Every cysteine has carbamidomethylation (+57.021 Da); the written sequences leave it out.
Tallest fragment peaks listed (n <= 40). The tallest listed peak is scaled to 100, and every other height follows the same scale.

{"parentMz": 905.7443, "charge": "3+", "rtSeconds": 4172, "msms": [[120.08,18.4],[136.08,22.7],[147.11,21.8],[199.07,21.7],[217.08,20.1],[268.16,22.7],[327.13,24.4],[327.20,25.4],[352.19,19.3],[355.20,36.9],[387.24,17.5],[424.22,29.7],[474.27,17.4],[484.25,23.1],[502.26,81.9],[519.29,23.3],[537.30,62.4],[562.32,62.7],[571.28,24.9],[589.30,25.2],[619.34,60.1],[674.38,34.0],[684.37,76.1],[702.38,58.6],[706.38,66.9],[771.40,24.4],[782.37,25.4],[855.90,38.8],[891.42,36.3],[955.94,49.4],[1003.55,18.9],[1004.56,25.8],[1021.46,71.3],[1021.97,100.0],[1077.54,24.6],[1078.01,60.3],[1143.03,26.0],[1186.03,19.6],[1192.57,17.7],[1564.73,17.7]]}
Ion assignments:
120.08 immonium F
147.11 y1
327.13 b4-H2O
782.37 y14++
855.90 y15++
891.42 y16++
955.94 y17++
1021.46 y18++
1021.97 y18++ 13C
1077.54 y10
1078.01 y19++
1186.03 y21++
1192.57 y11
What it could be:
1. AGSESEIMEAFNAWDSEGRGEITTK: 90%
Formula: C114H175N31O44S
Calculated monoisotopic mass: 2714.2130 Da
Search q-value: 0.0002
Protein match: Calmodulin-like protein 12 (LOC116305655, A0A6P8IVY0)
Residues: 260-284
Neutral mass: 2714.211 Da
Residues the ladder does not order: A1-E4, S5-E6, N12-W14, S16-T24

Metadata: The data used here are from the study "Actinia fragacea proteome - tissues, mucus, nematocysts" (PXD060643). Species: Actinia fragacea. Conditions of this sample: extract: SDT buffer protein extract, trypsin digest. The peptides result from digestion with trypsin. Acquired on Q Exactive HF.